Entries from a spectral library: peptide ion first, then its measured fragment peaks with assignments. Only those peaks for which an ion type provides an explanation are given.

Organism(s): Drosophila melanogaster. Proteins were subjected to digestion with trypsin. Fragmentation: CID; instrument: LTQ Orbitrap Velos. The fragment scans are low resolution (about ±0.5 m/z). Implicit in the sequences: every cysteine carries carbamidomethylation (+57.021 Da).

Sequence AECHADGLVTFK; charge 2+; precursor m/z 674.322
- 1201.46:9 b11
- 1184.45:6 b11-NH3
- 1054.37:6 b10
- 1036.34:16 b10-H2O
- 988.48:12 y9 isotope
- 987.45:28 y9
- 954.43:8 b9 isotope
- 953.39:23 b9
- 854.32:18 b8
- 851.49:18 y8 isotope
- 850.45:53 y8
- 780.52:7 y7 isotope
- 779.46:38 y7
- 684.23:6 b6
- 647.42:7 y6-NH3
- 574.39:100 y10++
- 569.21:17 b5
- 565.44:30 y10-H2O++
- 541.22:9 a5
- 498.16:9 b4
- 494.36:29 y4 or y9++
- 470.26:10 a4
- 395.34:23 y3
- 294.28:11 y2
Est. probability: 0.99

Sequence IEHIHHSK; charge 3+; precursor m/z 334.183
- 630.25:5 b5
- 508.27:10 y4
- 444.38:78 y7++
- 379.95:100 y6++ or b3
- 372.12:5 y3 isotope
- 370.94:48 y3
- 362.12:11 b3-H2O
- 243.18:17 b2
- 234.15:6 y2
- 215.15:26 a2
Est. probability: 0.99

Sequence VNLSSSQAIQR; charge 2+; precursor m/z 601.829
- 990.45:29 y9 isotope
- 989.44:46 y9
- 900.51:11 b9
- 877.39:36 y8 isotope
- 876.35:100 y8
- 790.39:22 y7 isotope
- 789.42:83 y7
- 703.40:11 y6 isotope
- 702.39:56 y6
- 615.33:27 y5
- 571.32:12 b6-H2O isotope
- 570.37:28 b6-H2O
- 552.31:18 y10++
- 495.34:22 y9++
- 488.31:14 y4 isotope
- 487.26:38 y4
- 483.25:10 b5-H2O
- 416.31:23 y3
- 414.23:9 b4
- 397.30:16 b4-NH3
- 386.33:10 a4 or y7-H2O++
- 327.28:20 b3
- 303.25:26 y2
- 214.13:34 b2
Est. probability: 0.99

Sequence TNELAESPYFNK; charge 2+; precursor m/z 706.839
- 1197.57:12 y10
- 1068.41:18 y9
- 956.35:30 y8 isotope
- 955.42:100 y8
- 938.41:17 y8-NH3
- 937.51:10 y8-H2O
- 885.38:22 y7 isotope
- 884.37:57 y7
- 756.37:20 y6 isotope
- 755.28:63 y6
- 669.26:12 y5 isotope
- 668.29:45 y5
- 658.28:36 b6
- 640.26:13 b6-H2O
- 599.30:19 y10++
- 529.12:19 b5
- 458.32:21 b4
- 345.23:14 b3
Est. probability: 0.99

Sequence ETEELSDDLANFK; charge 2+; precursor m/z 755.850
- 1280.67:4 y11
- 1217.47:3 b11
- 1199.42:3 b11-H2O
- 1152.64:5 y10 isotope
- 1151.48:7 y10
- 1133.54:3 y10-H2O
- 1103.52:3 b10
- 1085.44:3 b10-H2O
- 1023.38:15 y9 isotope
- 1022.40:27 y9
- 1014.38:4 b9-H2O
- 919.41:3 b8
- 910.37:38 y8 isotope
- 909.40:100 y8
- 901.26:4 b8-H2O
- 823.45:9 y7 isotope
- 822.39:33 y7
- 708.36:5 y6 isotope
- 707.36:8 y6
- 671.13:9 b6-H2O
- 602.26:8 b5
- 593.40:3 y5 isotope
- 592.33:7 y5
- 584.16:9 b5-H2O
- 479.25:14 y4
- 471.16:23 b4-H2O
- 408.31:10 y3
- 391.13:3 y3-NH3
- 294.29:4 y2
Est. probability: 0.99